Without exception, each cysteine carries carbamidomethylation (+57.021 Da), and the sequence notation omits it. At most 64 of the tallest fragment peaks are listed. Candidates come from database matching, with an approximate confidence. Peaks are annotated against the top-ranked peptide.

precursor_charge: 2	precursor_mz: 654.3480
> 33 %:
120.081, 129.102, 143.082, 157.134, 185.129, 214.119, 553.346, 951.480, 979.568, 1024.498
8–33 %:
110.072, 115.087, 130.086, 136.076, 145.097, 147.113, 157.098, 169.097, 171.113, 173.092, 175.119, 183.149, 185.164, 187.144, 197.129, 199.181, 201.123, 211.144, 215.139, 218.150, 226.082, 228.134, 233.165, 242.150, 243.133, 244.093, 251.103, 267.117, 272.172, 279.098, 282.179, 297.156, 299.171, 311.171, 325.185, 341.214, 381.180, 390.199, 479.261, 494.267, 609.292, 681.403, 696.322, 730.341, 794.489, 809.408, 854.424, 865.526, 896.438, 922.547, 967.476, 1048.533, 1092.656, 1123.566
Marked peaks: 157.134 = a2, 185.129 = b2, 129.102 = y1-H2O, 1024.498 = y10, 696.322 = y6, 147.113 = y1, 381.180 = y3, 494.267 = y4, 896.438 = y8, 130.086 = y1-NH3, 609.292 = y5, 228.134 = internal VGA, 809.408 = y7, 341.214 = b4, 1123.566 = y11, 201.123 = y2-NH3, 967.476 = y9, 218.150 = y2
Rank 1: AIVGASLSDIM[Dioxidation]AK [fairly high]
Elemental formula: C55H98N14O20S; Calculated mass: 1306.6803 Da; Precursor error: +0.9 ppm; Matched intensity: 35%; Bonds covered: 11 of 12; Order taken from the database: A1-I2

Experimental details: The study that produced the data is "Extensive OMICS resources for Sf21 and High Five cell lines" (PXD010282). The study covers Spodoptera frugiperda and Trichoplusia ni. Experimental condition: strain: Sf21; material: cells; extract: tryptic peptides, high pH reversed-phase prefractionated; method: MaxQuant Andromeda peak list, HCD FTMS. The enzyme used for digestion was trypsin. Peaks come from MaxQuant's processed lists, in which most multiply charged fragments are given as 1+.